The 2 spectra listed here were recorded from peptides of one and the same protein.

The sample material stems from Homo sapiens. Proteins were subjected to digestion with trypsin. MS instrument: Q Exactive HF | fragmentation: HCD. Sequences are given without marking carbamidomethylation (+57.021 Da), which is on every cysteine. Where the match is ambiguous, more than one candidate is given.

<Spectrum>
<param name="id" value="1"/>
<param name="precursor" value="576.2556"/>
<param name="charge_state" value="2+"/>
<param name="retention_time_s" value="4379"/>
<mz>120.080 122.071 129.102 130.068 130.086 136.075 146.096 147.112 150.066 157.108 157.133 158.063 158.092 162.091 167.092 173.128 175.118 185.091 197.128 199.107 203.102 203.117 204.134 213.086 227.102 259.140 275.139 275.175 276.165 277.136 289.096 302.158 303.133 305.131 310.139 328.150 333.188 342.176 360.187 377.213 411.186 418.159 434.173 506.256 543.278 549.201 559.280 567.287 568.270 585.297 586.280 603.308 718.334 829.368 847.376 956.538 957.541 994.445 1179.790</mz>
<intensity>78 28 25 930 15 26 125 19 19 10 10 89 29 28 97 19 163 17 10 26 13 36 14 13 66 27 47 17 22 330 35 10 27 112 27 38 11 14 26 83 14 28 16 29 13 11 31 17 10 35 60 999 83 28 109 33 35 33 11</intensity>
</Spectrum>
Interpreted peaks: 603.308 y(5) | 130.068 a(1) | 277.136 a(2) | 175.118 y(1) | 305.131 b(2) | 847.376 y(7) | 158.063 b(1) | 377.213 y(3) | 718.334 y(6) | 120.080 imm(F) | 227.102 internal PE | 586.280 y(5)-NH3 | 328.150 internal PET | 585.297 y(5)-H2O | 994.445 y(8) | 158.092 y(1)-NH3 | 506.256 y(4) | 829.368 y(7)-H2O | 259.140 y(2)-NH3 | 310.139 internal PET-H2O | 199.107 internal PE-CO | 360.187 y(3)-NH3 | 276.165 y(2) | 185.091 internal DP-CO | 434.173 b(3) | 213.086 internal DP | 203.102 internal TT | 549.201 b(4) | 302.158 y(5)²⁺ | 157.108 y(1)-H2O
Sequences that fit:
#1 [Delta:H(2)C(2)]-MFEDPETTR	0.90

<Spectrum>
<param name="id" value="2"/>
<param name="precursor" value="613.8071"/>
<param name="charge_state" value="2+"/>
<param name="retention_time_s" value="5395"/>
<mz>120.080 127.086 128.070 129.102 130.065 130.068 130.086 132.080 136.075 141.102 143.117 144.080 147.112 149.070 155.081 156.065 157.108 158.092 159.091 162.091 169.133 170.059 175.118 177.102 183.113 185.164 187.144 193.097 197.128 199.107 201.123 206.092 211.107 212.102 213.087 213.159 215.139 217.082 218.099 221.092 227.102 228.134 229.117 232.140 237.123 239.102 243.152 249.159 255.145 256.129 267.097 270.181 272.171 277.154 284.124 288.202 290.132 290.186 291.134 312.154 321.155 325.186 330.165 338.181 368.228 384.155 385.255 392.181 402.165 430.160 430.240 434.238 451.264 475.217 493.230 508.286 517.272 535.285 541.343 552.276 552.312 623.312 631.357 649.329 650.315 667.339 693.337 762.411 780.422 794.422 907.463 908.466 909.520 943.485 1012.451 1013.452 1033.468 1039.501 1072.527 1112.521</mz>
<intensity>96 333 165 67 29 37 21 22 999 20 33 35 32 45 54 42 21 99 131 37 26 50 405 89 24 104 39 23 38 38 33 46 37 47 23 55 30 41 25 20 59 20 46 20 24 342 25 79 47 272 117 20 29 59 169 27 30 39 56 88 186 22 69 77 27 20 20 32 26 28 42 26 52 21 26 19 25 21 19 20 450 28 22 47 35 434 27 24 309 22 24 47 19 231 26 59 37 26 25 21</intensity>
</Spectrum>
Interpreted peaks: 136.075 imm(Y) | 552.312 y(4) | 667.339 y(5) | 175.118 y(1) | 127.086 a(1) | 780.422 y(6) | 256.129 a(2) | 943.485 y(7) | 321.155 y(2)-NH3 | 284.124 b(2) | 267.097 b(2)-NH3 | 158.092 y(1)-NH3 | 312.154 internal LDT-H2O | 249.159 internal YL-CO | 338.181 y(2) | 330.165 internal LDT | 277.154 internal YL | 155.081 b(1) | 451.264 y(3) | 649.329 y(5)-H2O | 229.117 internal LD | 217.082 internal DT | 187.144 internal TL-CO | 197.128 internal TL-H2O | 650.315 y(5)-NH3 | 201.123 internal LD-CO | 392.181 internal YLD | 215.139 internal TL | 430.160 b(3)-NH3 | 434.238 y(3)-NH3 | 493.230 internal YLDT | 1072.527 y(8) | 762.411 y(6)-H2O | 535.285 y(4)-NH3 | 157.108 y(1)-H2O
Sequences that fit:
#1 [Delta:H(2)C(2)]-QEYLDTLYR	0.90

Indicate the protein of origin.
Eukaryotic translation initiation factor 3 subunit E (EIF3E, P60228).

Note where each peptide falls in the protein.
MFEDPETTR (94-102), QEYLDTLYR (125-133).

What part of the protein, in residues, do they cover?
Out of 445 residues, 18; that is 4%.